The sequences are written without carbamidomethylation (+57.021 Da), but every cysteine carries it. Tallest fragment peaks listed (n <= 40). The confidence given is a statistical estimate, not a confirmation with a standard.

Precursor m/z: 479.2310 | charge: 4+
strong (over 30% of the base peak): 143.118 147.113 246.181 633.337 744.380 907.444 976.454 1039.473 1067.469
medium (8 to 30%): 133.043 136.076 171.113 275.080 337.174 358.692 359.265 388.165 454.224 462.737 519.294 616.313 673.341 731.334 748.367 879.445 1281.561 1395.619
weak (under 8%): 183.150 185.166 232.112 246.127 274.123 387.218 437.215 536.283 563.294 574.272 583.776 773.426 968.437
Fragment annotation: 147.11 [y1], 246.18 [y2], 359.27 [y3], 519.29 [y4], 633.34 [y5], 748.37 [y6], 171.11 [b2], 437.22 [b4], 536.28 [b5], 673.34 [b6], 337.17 [b6++], 744.38 [b7], 907.44 [b8], 454.22 [b8++], 1067.47 [b9], 583.78 [b10++], 1281.56 [b11], 1395.62 [b12], 616.31 [y5-NH3], 731.33 [y6-NH3], 143.12 [a2], 879.45 [a8], 1039.47 [a9], 246.13 [internal-CL-CO], 274.12 [internal-CL], 275.08 [internal-NC], 388.17 [internal-NCL], 133.04 [C(cam) immonium], 136.08 [Y immonium]
Peptide candidates:
1. GIEHVHAYCVDNCLVK, 99%
Modified residues: only the fixed ones; Molecular formula: C82H128N24O25S2; Theoretical neutral mass: 1912.8924 Da; Share of listed intensity explained: 84%; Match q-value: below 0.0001

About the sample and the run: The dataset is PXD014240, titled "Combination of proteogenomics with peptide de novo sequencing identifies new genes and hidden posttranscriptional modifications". The specimen is from Sordaria macrospora. The digestion used trypsin.